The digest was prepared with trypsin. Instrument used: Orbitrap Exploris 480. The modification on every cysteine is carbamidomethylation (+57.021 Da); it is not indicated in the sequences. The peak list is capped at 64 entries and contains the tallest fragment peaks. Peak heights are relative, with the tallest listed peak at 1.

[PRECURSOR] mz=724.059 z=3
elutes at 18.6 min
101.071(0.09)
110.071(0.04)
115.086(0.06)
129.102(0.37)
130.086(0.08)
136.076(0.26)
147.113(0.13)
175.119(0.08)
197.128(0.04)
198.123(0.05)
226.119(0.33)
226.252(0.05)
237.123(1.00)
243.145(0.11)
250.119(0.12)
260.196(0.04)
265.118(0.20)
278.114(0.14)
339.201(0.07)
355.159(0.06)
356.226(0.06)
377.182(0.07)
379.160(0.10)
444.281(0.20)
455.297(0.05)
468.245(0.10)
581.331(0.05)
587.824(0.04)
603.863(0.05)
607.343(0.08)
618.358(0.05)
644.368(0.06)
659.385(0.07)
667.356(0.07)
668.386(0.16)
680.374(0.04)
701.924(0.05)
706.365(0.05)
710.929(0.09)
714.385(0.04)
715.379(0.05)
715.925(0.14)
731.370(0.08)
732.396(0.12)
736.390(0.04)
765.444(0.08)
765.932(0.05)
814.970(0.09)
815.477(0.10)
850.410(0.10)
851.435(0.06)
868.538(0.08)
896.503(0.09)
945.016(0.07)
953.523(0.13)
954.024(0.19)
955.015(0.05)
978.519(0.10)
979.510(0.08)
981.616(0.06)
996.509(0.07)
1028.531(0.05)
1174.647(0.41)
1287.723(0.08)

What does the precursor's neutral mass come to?
Taking the proton mass 1.00728 off the m/z and then multiplying by 3 gives 2169.155 Da.

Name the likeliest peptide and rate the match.
1. TYNYVNKLPVKNEYPSIK (confidence 0.99)

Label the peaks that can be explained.
147.11 [y1] | 260.20 [y2] | 444.28 [y4] | 607.34 [y5] | 736.39 [y6] | 978.52 [y8] | 1174.65 [y10] | 587.82 [y10^2+] | 1287.72 [y11] | 644.37 [y11^2+] | 765.44 [y13^2+] | 814.97 [y14^2+] | 896.50 [y15^2+] | 953.52 [y16^2+] | 265.12 [b2] | 379.16 [b3] | 996.51 [b8] | 129.10 [y1-18] | 130.09 [y1-17] | 945.02 [y16-17^2+] | 237.12 [a2] | 197.13 [int. PV] | 243.15 [int. NK] | 250.12 [int. YN-28] | 278.11 [int. YN] | 356.23 [int. NKL] | 377.18 [int. NYV] | 455.30 [int. VNKL] | 731.37 [int. PVKNEY] | 136.08 [imm. Y] | 815.48 [y14^2+ 13C] | 954.02 [y16^2+ 13C]